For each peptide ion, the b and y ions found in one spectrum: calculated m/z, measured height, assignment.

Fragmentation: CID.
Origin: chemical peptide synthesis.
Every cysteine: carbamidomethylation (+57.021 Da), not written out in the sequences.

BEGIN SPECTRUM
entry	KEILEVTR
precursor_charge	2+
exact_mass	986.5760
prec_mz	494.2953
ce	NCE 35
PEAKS
175.119, Intensität 18 [y1];
258.145, Intensität 11 [b2];
276.167, Intensität 7 [y2];
356.716, Intensität 4 [b6++];
365.727, Intensität 4 [y6++];
371.229, Intensität 13 [b3];
375.235, Intensität 24 [y3];
407.239, Intensität 4 [b7++];
430.248, Intensität 11 [y7++];
484.313, Intensität 24 [b4];
504.278, Intensität 31 [y4];
613.356, Intensität 9 [b5];
617.362, Intensität 56 [y5];
712.424, Intensität 22 [b6];
730.446, Intensität 91 [y6];
813.472, Intensität 4 [b7];
859.488, Intensität 100 [y7]
END SPECTRUM

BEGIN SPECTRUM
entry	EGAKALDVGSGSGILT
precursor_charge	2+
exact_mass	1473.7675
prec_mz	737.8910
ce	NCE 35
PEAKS
233.150, Intensität 6 [y2];
386.203, Intensität 2 [b4];
457.241, Intensität 3 [b5];
464.740, Intensität 1 [b10++];
490.287, Intensität 1 [y5];
536.767, Intensität 2 [b12++];
547.309, Intensität 11 [y6];
565.278, Intensität 8 [b13++];
570.325, Intensität 19 [b6];
609.340, Intensität 3 [y13++];
621.820, Intensität 64 [b14++];
634.341, Intensität 6 [y7];
644.859, Intensität 3 [y14++];
673.370, Intensität 11 [y15++];
678.362, Intensität 100 [b15++];
685.352, Intensität 18 [b7];
691.362, Intensität 42 [y8];
784.420, Intensität 38 [b8];
790.430, Intensität 16 [y9];
841.441, Intensität 8 [b9];
905.457, Intensität 16 [y10];
928.473, Intensität 10 [b10];
985.495, Intensität 6 [b11];
1018.542, Intensität 4 [y11];
1072.527, Intensität 6 [b12];
1089.579, Intensität 2 [y12];
1129.548, Intensität 9 [b13];
1217.674, Intensität 1 [y13];
1242.632, Intensität 33 [b14]
END SPECTRUM

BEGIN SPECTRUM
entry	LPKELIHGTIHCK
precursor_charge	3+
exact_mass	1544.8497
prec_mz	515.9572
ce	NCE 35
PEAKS
211.144, Intensität 6 [b2];
307.143, Intensität 11 [y2];
329.671, Intensität 7 [y5++];
339.239, Intensität 3 [b3];
358.181, Intensität 4 [y6++];
416.258, Intensität 16 [b7++];
426.711, Intensität 19 [y7++];
444.202, Intensität 13 [y3];
468.282, Intensität 7 [b4];
483.253, Intensität 17 [y8++];
495.293, Intensität 4 [b9++];
539.795, Intensität 4 [y9++];
551.835, Intensität 3 [b10++];
557.286, Intensität 6 [y4];
581.366, Intensität 6 [b5];
604.316, Intensität 13 [y10++];
620.364, Intensität 21 [b11++];
658.334, Intensität 6 [y5];
668.364, Intensität 54 [y11++];
694.450, Intensität 9 [b6];
700.379, Intensität 16 [b12++];
715.356, Intensität 34 [y6];
716.890, Intensität 100 [y12++];
831.509, Intensität 3 [b7];
852.414, Intensität 4 [y7]
END SPECTRUM

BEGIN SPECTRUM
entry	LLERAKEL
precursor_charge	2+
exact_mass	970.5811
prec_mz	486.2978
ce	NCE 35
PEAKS
227.175, Intensität 10 [b2];
261.145, Intensität 4 [y2];
356.218, Intensität 8 [b3];
373.214, Intensität 5 [y6++];
389.239, Intensität 3 [y3];
420.751, Intensität 100 [b7++];
429.756, Intensität 81 [y7++];
460.277, Intensität 3 [y4];
512.319, Intensität 4 [b4];
583.356, Intensität 5 [b5];
616.378, Intensität 6 [y5];
711.451, Intensität 43 [b6];
745.420, Intensität 35 [y6];
840.494, Intensität 5 [b7];
858.504, Intensität 7 [y7]
END SPECTRUM

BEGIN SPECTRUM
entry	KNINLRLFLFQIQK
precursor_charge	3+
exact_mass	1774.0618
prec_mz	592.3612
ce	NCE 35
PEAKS
243.145, Intensität 1 [b2];
275.171, Intensität 2 [y2];
370.232, Intensität 2 [b6++];
388.255, Intensität 3 [y3];
388.737, Intensität 2 [y6++];
470.272, Intensität 1 [b4];
500.309, Intensität 2 [b8++];
516.314, Intensität 2 [y4];
518.813, Intensität 2 [y8++];
556.851, Intensität 5 [b9++];
583.356, Intensität 15 [b5];
630.385, Intensität 7 [b10++];
653.406, Intensität 3 [y10++];
663.382, Intensität 5 [y5];
694.414, Intensität 16 [b11++];
710.427, Intensität 12 [y11++];
739.457, Intensität 1 [b6];
750.956, Intensität 8 [b12++];
766.969, Intensität 27 [y12++];
776.466, Intensität 4 [y6];
814.985, Intensität 7 [b13++];
823.991, Intensität 100 [y13++];
923.535, Intensität 1 [y7];
1036.619, Intensität 2 [y8];
1259.762, Intensität 2 [b10]
END SPECTRUM

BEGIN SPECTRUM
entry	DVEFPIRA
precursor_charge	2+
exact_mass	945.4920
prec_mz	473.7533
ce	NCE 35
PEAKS
215.103, Intensität 44 [b2];
228.650, Intensität 15 [y4++];
246.156, Intensität 7 [y2];
302.184, Intensität 2 [y5++];
344.145, Intensität 53 [b3];
359.240, Intensität 5 [y3];
366.706, Intensität 18 [y6++];
416.240, Intensität 6 [y7++];
429.229, Intensität 37 [b7++];
456.293, Intensität 94 [y4];
491.214, Intensität 37 [b4];
588.266, Intensität 3 [b5];
603.361, Intensität 84 [y5];
701.350, Intensität 3 [b6];
732.404, Intensität 100 [y6];
857.452, Intensität 12 [b7]
END SPECTRUM